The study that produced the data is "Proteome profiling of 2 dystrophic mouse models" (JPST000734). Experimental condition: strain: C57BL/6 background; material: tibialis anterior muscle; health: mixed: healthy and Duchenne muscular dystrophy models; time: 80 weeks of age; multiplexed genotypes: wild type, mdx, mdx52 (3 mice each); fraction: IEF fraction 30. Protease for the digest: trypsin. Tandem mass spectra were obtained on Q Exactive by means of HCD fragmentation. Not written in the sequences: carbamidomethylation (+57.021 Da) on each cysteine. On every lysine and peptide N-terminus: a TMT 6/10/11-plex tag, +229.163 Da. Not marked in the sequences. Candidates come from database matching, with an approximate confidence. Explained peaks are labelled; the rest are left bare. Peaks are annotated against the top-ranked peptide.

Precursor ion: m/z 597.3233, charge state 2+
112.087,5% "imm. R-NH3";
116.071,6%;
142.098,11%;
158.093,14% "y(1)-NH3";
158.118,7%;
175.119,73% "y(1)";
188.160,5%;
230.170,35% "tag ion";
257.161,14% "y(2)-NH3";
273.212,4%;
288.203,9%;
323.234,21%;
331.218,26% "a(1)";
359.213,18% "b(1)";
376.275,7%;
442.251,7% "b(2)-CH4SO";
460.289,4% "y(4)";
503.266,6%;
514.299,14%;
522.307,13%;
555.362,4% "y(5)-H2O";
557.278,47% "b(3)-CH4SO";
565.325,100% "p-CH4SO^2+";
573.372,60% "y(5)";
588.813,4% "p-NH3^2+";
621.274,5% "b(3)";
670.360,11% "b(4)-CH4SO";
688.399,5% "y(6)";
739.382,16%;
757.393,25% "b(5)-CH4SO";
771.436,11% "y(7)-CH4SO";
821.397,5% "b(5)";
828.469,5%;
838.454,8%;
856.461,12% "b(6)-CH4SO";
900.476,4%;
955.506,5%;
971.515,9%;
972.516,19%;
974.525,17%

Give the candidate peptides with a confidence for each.
EM(+15.99)DLSVVR
Est. probability: 99%
Could also be: n/a